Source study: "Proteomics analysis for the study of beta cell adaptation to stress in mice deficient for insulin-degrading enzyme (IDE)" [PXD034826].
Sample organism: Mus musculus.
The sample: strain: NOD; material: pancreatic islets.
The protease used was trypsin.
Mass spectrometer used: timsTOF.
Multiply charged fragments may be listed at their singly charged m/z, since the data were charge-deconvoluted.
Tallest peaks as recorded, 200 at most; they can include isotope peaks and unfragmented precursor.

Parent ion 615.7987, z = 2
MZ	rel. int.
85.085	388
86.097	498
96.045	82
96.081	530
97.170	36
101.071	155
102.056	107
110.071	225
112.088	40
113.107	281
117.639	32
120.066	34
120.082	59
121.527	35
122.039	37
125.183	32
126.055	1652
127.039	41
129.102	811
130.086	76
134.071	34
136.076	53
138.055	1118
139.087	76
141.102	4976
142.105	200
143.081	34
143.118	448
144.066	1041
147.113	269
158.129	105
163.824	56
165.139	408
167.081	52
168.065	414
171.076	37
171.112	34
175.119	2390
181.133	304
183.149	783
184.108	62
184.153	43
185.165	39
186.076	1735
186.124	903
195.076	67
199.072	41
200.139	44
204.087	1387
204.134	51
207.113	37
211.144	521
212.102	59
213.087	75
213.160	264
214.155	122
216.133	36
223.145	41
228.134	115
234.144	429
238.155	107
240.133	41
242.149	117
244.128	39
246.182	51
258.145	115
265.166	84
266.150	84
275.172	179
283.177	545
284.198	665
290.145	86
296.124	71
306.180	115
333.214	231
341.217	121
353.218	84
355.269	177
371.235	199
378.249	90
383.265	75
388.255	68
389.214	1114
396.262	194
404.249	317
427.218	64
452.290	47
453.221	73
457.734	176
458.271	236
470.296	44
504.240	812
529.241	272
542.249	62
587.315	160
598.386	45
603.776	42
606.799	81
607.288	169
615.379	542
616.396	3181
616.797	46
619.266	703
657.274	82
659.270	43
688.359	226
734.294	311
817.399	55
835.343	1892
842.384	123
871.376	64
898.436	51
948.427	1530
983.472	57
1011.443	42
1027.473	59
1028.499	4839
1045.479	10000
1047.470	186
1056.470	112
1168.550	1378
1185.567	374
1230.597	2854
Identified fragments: 175.12 (y_1+) | 290.15 (y_2+) | 389.21 (y_3+) | 504.24 (y_4+) | 619.27 (y_5+) | 734.29 (y_6+) | 835.34 (y_7+) | 948.43 (y_8+) | 1045.48 (y_9+) | 186.12 (b_1+) | 283.18 (b_2+) | 396.26 (b_3+) | 842.38 (b_7+) | 1027.47 (y_9-H2O+) | 265.17 (b_2-H2O+) | 266.15 (b_2-NH3+) | 378.25 (b_3-H2O+) | 158.13 (a_1+) | 606.80 (precursor-H2O++) | 607.29 (precursor-NH3++) | 1230.60 (precursor+) | 183.15 (int(PI-CO)) | 211.14 (int(PI)) | 427.22 (int(PITD)) | 542.25 (int(PITDD)) | 657.27 (int(PITDDD)) | 86.10 (L/I immonium) | 112.09 (R-NH3 immonium) | 184.15 (int(PI-CO) isotope)
Call: [+57.0215]-KPITDDDVDR
Match probability: 70%
Runners-up: K[+57.0215]PITDDDVDR, probability 20%
Protein's organism: Mus musculus
Precursor neutral mass: 1229.583 Da